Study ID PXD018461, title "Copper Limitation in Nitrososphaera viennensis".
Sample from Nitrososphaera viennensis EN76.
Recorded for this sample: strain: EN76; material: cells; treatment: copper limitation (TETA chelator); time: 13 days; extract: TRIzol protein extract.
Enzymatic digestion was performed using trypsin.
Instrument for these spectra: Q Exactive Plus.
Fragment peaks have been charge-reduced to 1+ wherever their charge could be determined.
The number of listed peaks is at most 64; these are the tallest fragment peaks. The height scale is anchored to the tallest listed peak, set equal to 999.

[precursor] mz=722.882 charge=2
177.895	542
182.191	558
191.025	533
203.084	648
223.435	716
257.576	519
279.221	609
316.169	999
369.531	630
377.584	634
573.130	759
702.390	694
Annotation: y6 at 702.390; b2 +MA at 203.084; b3 +L at 316.169
First choice: MALAEQVGEVKNR
ID confidence: probable, 90%
Modifications: none | Explained intensity: 30% | Backbone bonds with an ion: 3 of 12 | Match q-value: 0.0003 | Neutral mass: 1443.749 Da